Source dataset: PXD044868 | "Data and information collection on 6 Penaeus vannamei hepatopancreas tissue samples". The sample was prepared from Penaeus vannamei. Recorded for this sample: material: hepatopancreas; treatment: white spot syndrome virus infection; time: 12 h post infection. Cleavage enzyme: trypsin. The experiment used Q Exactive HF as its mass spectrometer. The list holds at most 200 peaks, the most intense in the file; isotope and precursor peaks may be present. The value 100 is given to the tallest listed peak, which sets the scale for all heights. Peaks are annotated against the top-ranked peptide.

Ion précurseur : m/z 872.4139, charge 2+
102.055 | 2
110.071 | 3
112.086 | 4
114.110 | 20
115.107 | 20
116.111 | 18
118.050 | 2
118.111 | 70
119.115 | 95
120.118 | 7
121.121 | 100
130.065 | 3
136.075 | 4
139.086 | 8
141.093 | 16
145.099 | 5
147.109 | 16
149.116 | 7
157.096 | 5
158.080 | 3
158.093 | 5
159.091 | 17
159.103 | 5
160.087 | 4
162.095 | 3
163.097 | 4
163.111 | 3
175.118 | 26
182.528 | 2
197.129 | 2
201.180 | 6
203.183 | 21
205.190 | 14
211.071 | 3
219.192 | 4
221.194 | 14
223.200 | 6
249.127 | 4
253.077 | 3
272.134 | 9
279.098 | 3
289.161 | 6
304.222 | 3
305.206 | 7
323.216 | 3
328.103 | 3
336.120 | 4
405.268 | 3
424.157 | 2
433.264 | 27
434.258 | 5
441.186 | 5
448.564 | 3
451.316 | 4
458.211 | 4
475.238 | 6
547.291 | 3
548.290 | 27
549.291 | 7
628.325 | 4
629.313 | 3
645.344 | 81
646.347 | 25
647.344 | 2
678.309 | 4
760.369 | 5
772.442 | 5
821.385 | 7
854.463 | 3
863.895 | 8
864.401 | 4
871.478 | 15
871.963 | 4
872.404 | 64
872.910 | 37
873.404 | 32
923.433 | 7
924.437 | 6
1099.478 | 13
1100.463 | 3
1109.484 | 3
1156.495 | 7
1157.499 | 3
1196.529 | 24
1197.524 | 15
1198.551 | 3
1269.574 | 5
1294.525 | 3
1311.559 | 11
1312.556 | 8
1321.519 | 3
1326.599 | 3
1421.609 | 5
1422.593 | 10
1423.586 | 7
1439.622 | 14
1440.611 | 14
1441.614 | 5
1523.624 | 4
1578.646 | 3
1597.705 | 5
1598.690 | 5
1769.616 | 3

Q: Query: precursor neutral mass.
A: 1742.813 Da, which is the difference m/z − 1.00728 multiplied by 2.

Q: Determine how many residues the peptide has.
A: The peptide has 12 residues.

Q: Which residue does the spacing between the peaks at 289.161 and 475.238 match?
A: Gap of 186.077 observed, consistent with residue mass 186.079 for tryptophan (W).

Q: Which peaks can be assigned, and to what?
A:
175.118,y1 +R
289.161,y2 +N
475.238,y3 +W
645.344,y5 +GL
760.369,y6 +D
923.433,y7 +Y
1109.484,y9 +GE
1196.529,y10 +S
1311.559,y11 +D
433.264,b1 +(itraq8)-Q
548.290,b2 +D
821.385,b5 +SGE
1099.478,b7 +YD
1156.495,b8 +G
1269.574,b9 +L
158.093,y1-NH3
272.134,y2-NH3
458.211,y3-NH3
628.325,y5-NH3
1294.525,y11-NH3
405.268,a1
863.895,p-NH3²⁺
872.404,p²⁺
279.098,int(YD)
336.120,int(YDG)
102.055,immonium E
112.086,immonium R-NH3
136.075,immonium Y
159.091,immonium W
114.110,tag reporter
115.107,tag reporter
116.111,tag reporter
118.111,tag reporter
119.115,tag reporter
120.118,tag reporter
121.121,tag reporter
549.291,b2 13C
646.347,y5 13C
864.401,p-NH3²⁺ 13C
872.910,p²⁺ 13C
873.404,p²⁺ 13C2
924.437,y7 13C
1157.499,b8 13C
1197.524,y10 13C
1312.556,y11 13C

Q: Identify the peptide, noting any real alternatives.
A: (itraq8)-QDSGEYDGLWNR (prob. 0.99)

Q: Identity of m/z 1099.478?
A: The ion b7 gives the peak at m/z 1099.478; it corresponds to the first 7 residues (QDSGEYD), charge 1+.

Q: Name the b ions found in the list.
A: b1, b2, b5, b7, b8 and b9.

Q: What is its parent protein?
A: MAM domain-containing protein (C7M84_021445, A0A3R7PBW7), residues 83 to 94.

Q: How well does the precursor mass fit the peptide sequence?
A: The theoretical m/z is 872.4156, which gives an error of -2.0 ppm.